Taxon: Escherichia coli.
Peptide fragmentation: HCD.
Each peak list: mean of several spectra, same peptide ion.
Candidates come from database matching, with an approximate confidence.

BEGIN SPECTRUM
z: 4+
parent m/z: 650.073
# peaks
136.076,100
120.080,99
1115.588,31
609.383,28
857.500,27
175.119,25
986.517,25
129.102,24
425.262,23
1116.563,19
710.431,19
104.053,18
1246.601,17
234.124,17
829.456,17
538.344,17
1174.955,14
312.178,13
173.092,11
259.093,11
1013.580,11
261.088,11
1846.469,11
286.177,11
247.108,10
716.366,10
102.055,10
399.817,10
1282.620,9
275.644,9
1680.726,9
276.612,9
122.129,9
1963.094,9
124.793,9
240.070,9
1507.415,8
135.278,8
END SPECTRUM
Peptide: VN[Deamidated]KLELNYDNFMEEFTAILHR
Assignment confidence: 45%
Alternatives: VNKLELN[Deamidated]YDNFMEEFTAILHR, 35%; VNKLELNYDN[Deamidated]FMEEFTAILHR, 20%
Too few site-determining ions to place the modification firmly.
From protein: Tol-Pal system protein TolQ (tolQ, P0ABU9)
Fragment annotation (first sequence): 102.055 immonium E, 104.053 immonium M, 120.080 immonium F, 136.076 immonium Y, 173.092 int TA, 175.119 y1, 259.093 int EE, 261.088 int ME, 286.177 int TAI, 312.178 y2, 425.262 y3, 538.344 y4, 609.383 y5, 710.431 y6, 857.500 y7, 1115.588 y9